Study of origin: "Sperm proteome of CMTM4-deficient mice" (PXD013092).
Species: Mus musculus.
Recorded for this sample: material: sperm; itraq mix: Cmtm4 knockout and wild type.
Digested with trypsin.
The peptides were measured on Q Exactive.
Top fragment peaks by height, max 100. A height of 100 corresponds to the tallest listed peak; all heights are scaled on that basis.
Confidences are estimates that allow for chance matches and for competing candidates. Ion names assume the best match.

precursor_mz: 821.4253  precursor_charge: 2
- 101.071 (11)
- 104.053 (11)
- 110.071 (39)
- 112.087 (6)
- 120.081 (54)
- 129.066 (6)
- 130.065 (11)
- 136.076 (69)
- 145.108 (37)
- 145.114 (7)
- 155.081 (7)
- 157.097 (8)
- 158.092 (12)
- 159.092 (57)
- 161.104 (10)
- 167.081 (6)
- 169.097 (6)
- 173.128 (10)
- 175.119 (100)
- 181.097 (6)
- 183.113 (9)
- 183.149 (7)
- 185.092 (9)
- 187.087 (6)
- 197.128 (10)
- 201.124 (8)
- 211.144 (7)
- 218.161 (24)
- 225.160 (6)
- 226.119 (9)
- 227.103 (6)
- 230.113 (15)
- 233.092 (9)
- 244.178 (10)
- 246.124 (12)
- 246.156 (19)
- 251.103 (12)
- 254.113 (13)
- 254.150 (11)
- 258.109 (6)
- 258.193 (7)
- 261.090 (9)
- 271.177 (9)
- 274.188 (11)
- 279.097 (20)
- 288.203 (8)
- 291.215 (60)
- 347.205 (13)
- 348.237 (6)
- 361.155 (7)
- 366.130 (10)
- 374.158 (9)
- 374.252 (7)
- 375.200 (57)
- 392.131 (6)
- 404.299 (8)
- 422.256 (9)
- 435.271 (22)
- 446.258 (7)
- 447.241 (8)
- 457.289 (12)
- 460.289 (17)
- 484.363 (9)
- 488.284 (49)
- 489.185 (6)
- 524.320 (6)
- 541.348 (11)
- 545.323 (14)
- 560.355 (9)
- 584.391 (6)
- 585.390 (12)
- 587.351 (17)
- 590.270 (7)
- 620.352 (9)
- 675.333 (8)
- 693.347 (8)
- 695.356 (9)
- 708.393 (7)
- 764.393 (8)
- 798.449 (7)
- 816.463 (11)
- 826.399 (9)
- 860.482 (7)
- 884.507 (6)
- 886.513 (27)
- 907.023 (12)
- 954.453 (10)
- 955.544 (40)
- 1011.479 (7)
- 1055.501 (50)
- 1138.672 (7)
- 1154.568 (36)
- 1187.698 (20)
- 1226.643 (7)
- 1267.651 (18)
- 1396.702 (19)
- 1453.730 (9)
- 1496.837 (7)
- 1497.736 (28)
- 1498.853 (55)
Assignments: y1 +R = 175.119 | y2 +I = 288.203 | y3 +F = 435.271 | y5 +ME = 695.356 | y6 +M = 826.399 | y7 +Q = 954.453 | y8 +T = 1055.501 | y9 +V = 1154.568 | y10 +L = 1267.651 | y11 +E = 1396.702 | b1 +(itraq4)-T = 246.156 | b2 +E = 375.200 | b3 +L = 488.284 | b4 +V = 587.351 | b6 +TQ = 816.463 | y1-NH3 = 158.092 | y2-NH3 = 271.177 | b6-H2O = 798.449 | a1 = 218.161 | a2 = 347.205 | a3 = 460.289 | internal TQM = 361.155 | internal MME = 392.131 | immonium Q = 101.071 | immonium M = 104.053 | immonium R-NH3 = 112.087 | immonium F = 120.081 | tag ion = 145.108
First choice: (itraq4)-TELVTQMMEFIR
Confidence in the match: 99%
Elemental formula: C69[13C]3H120N17[15N]O21S2
Precursor error: -1.7 ppm
Share of listed intensity explained: 41%
Stretches of unproven order: M8-E9